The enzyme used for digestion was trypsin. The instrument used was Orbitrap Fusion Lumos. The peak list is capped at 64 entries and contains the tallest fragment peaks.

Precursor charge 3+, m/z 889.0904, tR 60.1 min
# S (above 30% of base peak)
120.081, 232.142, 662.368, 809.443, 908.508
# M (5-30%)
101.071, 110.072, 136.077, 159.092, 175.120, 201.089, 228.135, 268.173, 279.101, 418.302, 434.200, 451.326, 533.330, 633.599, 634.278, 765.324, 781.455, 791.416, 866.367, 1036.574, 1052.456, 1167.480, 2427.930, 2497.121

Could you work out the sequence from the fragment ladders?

In neutral form, the 3+ precursor at m/z 889.0904 has a mass of 2664.249 Da.

y-ion ladder, read starting at the C-terminus, from H2O plus a proton (19.018):
y1 175.120: +156.102 = R
y2 232.142: +57.022 = G
y4 434.200: +202.058 = possibly A + M, or D + S
y6 634.278: +200.078 = possibly A + E
y7 765.324: +131.046 = M
y8 866.367: +101.043 = T
y9 1052.456: +186.089 = W
y10 1167.480: +115.024 = D
Whole peptide (MH+) minus the last y ion: 1497.78 = residues left unassigned

b series, read from the N-terminus, beginning at a proton (1.007):
b1 418.302: +417.295 = L/I with the terminal +304.21
b2 533.330: +115.028 = D
b3 662.368: +129.038 = E
b4 809.443: +147.075 = F
b5 908.508: +99.065 = V
b6 1036.574: +128.066 = Q

The complement of y 1167.480 lies 462.21 from b 1036.574: residues left unassigned

Combined: [TMTpro]-LDEFVQ<gap 462.21>DWTM<gap 200.078><gap 202.058>GR. These steps give only the mass of each gap. L is written for L/I.

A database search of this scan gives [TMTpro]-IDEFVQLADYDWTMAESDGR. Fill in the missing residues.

462.21 Da is LADY, whose residues add up to 462.211.
200.078 Da is AE, whose residues add up to 200.080.
202.058 Da is SD, whose residues add up to 202.059.
Peptide mass: 2664.234 Da (calculated).

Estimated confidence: 99%
Ions assigned: 809.443 b4; 662.368 b3; 120.081 immonium F; 908.508 b5; 232.142 y2; 159.092 immonium W; 1036.574 b6; 1052.456 y9; 136.077 immonium Y; 866.367 y8; 101.071 immonium Q; 765.324 y7; 533.330 b2; 175.120 y1; 418.302 b1; 634.278 y6; 791.416 b4-H2O; 434.200 y4; 279.101 DY internal; 1167.480 y10; 201.089 AE internal; 228.135 VQ internal